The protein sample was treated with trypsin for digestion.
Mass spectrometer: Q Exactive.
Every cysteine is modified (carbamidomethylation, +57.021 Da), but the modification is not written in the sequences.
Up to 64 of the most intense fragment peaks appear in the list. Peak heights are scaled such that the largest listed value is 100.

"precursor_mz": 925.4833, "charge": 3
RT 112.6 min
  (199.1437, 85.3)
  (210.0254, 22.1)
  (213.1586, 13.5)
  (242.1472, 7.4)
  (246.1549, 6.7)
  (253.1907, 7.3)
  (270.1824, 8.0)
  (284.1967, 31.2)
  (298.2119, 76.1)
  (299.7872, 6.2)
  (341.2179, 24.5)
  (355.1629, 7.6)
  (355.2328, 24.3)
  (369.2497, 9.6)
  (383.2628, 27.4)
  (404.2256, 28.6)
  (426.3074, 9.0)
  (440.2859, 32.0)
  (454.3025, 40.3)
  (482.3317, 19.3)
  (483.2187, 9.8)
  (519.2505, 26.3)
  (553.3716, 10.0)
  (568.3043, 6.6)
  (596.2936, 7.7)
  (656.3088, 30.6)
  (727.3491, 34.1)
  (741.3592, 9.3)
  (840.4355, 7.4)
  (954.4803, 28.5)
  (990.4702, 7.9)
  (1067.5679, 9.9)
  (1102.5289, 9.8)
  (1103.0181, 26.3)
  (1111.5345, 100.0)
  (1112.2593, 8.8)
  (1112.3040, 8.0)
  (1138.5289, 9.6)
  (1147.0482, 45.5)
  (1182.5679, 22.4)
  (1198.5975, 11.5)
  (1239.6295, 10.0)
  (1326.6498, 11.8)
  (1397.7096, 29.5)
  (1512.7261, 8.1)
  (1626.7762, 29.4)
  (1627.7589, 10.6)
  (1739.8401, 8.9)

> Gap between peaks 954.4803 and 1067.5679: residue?
Spacing 113.0876 -> leucine or isoleucine (L/I), residue mass 113.0841.

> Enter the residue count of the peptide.
26 residues long.

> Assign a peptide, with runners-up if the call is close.
VVVIAAPEQQLNDAQMLNLAHDSAAR (99%)

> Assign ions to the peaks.
b2 199.1437, int(VI) 213.1586, int(QL) 242.1472, y2 246.1549, int(VIA) 284.1967, b3 298.2119, int(LNL) 341.2179, int(PEQ) 355.1629, int(VIAA) 355.2328, int(VVIA) 383.2628, y4 404.2256, b5 482.3317, int(PEQQ) 483.2187, y5 519.2505, b6 553.3716, y6 656.3088, y7 727.3491, y8 840.4355, y9 954.4803, y10 1067.5679, y20-H2O++ 1102.5289, y20-NH3++ 1103.0181, y20++ 1111.5345, y21-NH3++ 1138.5289, y21++ 1147.0482, y22++ 1182.5679, y11 1198.5975, y12 1326.6498, y13 1397.7096, y14 1512.7261, y15 1626.7762, y16 1739.8401